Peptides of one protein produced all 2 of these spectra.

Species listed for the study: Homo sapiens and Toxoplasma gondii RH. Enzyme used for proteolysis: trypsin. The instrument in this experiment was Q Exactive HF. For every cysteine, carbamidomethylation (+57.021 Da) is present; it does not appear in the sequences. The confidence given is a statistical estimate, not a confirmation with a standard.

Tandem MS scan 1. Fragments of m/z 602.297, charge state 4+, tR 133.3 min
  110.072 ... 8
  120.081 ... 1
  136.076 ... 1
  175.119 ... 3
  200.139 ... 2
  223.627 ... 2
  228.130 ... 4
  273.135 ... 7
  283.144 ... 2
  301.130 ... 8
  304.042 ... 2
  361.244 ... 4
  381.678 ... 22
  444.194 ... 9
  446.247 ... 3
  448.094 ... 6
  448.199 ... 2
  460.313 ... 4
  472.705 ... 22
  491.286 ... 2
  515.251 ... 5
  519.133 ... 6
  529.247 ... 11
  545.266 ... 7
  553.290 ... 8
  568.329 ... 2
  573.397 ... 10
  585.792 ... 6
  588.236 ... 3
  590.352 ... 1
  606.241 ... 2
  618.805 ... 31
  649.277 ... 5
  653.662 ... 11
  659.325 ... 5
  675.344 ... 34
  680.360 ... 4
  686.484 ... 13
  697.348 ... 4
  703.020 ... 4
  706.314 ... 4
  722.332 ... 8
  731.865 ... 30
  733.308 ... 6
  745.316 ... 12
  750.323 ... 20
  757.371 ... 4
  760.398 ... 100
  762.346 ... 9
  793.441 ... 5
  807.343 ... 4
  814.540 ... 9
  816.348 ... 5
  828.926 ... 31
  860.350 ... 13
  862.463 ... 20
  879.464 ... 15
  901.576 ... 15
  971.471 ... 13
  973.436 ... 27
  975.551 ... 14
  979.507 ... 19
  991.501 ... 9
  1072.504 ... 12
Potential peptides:
  HYFSNTHGLIFVIDSNDRDR - high, 99%
Labelled peaks: {"110.072": "H immonium", "120.081": "F immonium", "136.076": "Y immonium", "175.119": "y1", "223.627": "y3^2+", "273.135": "a2", "301.130": "b2", "381.678": "y6^2+", "444.194": "b7^2+", "446.247": "y3", "448.199": "b3", "472.705": "b8^2+", "529.247": "b9^2+", "545.266": "y9^2+", "585.792": "b10^2+", "618.805": "y10^2+", "649.277": "b5", "653.662": "y17^3+", "659.325": "b11^2+", "675.344": "y11^2+", "745.316": "y6-NH3", "750.323": "b6", "760.398": "y13^2+", "762.346": "y6", "828.926": "y14^2+", "860.350": "y7-NH3", "971.471": "y17-NH3^2+", "973.436": "y8-NH3", "1072.504": "y9-NH3"}

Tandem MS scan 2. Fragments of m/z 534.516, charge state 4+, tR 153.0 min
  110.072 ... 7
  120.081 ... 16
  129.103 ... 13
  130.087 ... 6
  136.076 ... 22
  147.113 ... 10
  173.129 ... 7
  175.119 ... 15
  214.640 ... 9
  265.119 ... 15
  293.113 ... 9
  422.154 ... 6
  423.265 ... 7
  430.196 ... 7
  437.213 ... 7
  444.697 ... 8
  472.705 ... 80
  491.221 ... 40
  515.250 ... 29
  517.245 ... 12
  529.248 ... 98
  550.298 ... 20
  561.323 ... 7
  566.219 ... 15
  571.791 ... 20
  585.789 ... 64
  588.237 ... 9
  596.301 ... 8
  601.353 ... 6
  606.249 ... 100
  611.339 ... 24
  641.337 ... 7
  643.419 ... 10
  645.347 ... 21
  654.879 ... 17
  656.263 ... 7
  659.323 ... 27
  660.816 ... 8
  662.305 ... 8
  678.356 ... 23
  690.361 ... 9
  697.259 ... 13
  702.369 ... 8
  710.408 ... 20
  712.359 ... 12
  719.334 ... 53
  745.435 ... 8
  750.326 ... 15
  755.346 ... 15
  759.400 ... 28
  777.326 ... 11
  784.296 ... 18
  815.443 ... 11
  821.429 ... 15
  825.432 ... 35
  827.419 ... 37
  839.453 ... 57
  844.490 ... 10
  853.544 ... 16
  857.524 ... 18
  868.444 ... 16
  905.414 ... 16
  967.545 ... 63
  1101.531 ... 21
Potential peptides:
  HYFSNTHGLIFVIDSNDR - high, 99%
Labelled peaks: {"110.072": "H immonium", "120.081": "F immonium", "136.076": "Y immonium", "175.119": "y1", "430.196": "int(IDSN)", "472.705": "b8^2+", "491.221": "y4", "529.248": "b9^2+", "585.789": "b10^2+", "588.237": "y5-H2O", "606.249": "y5", "659.323": "b11^2+", "719.334": "y6", "750.326": "b6"}

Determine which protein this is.
ADP-ribosylation factor (BN1205_055320, V5B319, Toxoplasma gondii).

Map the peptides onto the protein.
HYFSNTHGLIFVIDSNDR (80-97), HYFSNTHGLIFVIDSNDRDR (80-99).

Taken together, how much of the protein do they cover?
20 of its 183 residues (11%).